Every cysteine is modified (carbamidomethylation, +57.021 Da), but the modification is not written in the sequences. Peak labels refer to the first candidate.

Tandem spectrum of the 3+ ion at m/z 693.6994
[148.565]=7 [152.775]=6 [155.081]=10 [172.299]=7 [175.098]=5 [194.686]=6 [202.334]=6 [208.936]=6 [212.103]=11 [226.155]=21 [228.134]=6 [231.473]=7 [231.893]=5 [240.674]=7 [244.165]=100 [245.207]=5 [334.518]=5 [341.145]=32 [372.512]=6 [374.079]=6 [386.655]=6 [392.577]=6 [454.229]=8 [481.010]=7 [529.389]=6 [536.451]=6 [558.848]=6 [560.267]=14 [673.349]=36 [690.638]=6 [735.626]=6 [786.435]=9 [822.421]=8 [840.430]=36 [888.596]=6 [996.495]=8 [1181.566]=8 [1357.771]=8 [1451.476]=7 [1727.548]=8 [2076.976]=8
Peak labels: 244.165: y2, 560.267: y6, 673.349: y7, 786.435: y8, 228.134: b2, 840.430: b8, 226.155: y2-H2O, 822.421: b8-H2O, 155.081: int. PG, 212.103: int. NP, 341.145: int. PGGE, 454.229: int. PGGEL
Proposed peptides:
- LNRNPSGTPGGELILGGSDPK	90%
Mods: none | Chemical formula: C88H147N27O31 | Monoisotopic mass: 2078.0756 Da | Mass error: +0.4 ppm | Matched intensity: 61% | Bonds covered: 6 of 20 | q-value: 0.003 | Neutral mass: 2078.076 Da | Cleavage: one end was not made by the enzyme

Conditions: Proteolysis: trypsin. The spectra were recorded on Q Exactive.